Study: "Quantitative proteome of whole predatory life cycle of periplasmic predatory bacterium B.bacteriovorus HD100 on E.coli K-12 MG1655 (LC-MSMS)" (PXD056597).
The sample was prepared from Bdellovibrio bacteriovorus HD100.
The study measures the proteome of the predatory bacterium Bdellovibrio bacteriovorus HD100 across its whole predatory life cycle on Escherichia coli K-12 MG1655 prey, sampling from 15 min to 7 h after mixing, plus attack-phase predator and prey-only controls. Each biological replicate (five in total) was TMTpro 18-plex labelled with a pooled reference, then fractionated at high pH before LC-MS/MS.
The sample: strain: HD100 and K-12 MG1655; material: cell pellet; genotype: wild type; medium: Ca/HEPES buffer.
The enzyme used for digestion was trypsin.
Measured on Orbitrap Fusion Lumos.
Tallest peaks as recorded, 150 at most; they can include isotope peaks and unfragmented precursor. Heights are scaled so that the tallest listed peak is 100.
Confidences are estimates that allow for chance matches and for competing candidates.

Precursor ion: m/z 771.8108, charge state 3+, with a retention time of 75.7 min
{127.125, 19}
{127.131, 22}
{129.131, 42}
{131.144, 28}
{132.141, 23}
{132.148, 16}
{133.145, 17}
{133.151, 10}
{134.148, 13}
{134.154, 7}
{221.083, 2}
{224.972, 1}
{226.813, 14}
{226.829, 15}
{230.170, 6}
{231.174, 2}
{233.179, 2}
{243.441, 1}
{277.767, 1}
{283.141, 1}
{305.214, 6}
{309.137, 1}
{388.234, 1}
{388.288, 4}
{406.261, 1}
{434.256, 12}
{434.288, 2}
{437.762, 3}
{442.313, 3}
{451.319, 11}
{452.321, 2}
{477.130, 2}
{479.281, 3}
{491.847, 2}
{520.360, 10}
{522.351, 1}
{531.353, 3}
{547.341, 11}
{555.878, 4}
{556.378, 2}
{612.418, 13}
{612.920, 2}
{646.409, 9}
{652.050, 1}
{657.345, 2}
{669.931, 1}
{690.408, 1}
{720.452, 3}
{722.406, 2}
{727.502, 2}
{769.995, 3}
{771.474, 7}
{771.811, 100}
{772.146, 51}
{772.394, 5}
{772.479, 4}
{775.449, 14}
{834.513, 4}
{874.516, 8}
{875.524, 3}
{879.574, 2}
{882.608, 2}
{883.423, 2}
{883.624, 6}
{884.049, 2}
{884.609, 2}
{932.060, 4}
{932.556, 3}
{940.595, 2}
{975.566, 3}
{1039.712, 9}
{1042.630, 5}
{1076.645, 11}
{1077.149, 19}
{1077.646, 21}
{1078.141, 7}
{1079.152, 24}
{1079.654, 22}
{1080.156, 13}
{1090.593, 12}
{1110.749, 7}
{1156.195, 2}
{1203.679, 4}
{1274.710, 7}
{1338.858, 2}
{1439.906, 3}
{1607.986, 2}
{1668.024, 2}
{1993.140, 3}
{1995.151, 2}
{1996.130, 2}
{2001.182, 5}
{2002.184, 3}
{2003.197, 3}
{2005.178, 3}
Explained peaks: 127.125 = reporter, 127.131 = reporter, 129.131 = reporter, 131.144 = reporter, 132.141 = reporter, 132.148 = reporter, 133.145 = reporter, 133.151 = reporter, 134.148 = reporter, 134.154 = reporter, 305.214 = cleaved tag, 406.261 = a1, 434.256 = b1, 434.288 = y1-NH3, 442.313 = y2++, 451.319 = y1, 452.321 = y1 13C, 491.847 = y3++, 520.360 = y4++, 547.341 = b2, 555.878 = y5++, 556.378 = y5++ 13C, 612.418 = y6++, 612.920 = y6++ 13C, 646.409 = b3, 669.931 = y7++, 720.452 = y8++, 769.995 = y9++, 771.811 = parent+++, 772.146 = parent+++ 13C, 772.479 = parent+++ 13C2, 775.449 = b4, 834.513 = y10++, 874.516 = b5, 875.524 = b5 13C, 883.624 = y2, 884.049 = y11++, 932.060 = b12++, 932.556 = b12++ 13C, 940.595 = y12++, 975.566 = b6, 1039.712 = y4, 1090.593 = b7, 1110.749 = y5, 1203.679 = b8, 1274.710 = b9, 1338.858 = y7, 1439.906 = y8, 1668.024 = y10
Suggested sequence: [+304.2071]-EIVEVTDLAGVK[+304.2071]K[+304.2071] [almost certain, 99%]
Molecular formula: C86[13C]21H184N18[15N]6O30; Theoretical neutral mass: 2312.4137 Da; Matched intensity: 69%; Backbone bonds with an ion: 12 of 12; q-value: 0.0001; Source protein: CheW2 protein (cheW2, Q6MJF0); Residues: 460-472; Order taken from the database: none